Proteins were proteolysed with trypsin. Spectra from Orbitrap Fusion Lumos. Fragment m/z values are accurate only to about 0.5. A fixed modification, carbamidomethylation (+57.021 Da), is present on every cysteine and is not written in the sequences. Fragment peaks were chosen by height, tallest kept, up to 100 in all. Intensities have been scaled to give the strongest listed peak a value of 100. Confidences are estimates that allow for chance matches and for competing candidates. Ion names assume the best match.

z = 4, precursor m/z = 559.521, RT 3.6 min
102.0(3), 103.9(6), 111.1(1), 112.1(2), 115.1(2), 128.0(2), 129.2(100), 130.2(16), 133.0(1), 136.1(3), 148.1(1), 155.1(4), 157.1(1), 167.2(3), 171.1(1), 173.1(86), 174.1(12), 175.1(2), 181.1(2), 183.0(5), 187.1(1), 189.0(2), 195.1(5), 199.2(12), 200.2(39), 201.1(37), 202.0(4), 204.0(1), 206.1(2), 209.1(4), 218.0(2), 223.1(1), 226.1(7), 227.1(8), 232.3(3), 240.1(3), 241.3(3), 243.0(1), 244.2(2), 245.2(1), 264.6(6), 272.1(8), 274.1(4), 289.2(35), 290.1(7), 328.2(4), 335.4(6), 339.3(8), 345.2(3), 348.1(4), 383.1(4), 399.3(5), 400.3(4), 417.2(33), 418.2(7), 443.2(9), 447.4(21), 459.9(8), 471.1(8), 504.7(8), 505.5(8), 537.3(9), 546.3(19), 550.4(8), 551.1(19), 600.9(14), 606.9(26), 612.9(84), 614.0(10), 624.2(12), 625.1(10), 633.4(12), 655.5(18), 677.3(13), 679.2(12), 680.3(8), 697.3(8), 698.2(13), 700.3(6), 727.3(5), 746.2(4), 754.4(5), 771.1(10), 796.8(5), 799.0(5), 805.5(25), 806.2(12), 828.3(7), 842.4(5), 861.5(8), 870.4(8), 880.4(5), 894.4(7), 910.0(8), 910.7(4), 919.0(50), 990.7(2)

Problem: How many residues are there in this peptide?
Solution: Its length is 20 residues.

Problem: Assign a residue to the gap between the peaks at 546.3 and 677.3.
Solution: A gap of 131.0 fits methionine (M), residue mass 131.0.

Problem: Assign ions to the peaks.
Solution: y3+ = 289.2; y4+ = 417.2; y4++ = 209.1; y5+ = 546.3; y6+ = 677.3; y6++ = 339.3; y8++ = 447.4; y9++ = 504.7; y11++ = 633.4; y12++ = 697.3; y14++ = 805.5; y14+++ = 537.3; y16+++ = 612.9; y17+++ = 655.5; y18+++ = 679.2; b7+ = 727.3; b8+ = 842.4; b10++ = 550.4; b16++ = 910.0; a2+ = 173.1; a3+ = 244.2; y4+ isotope = 418.2

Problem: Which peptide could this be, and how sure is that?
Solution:
- SLAKPETDKEQDSEMEKGGR (99%)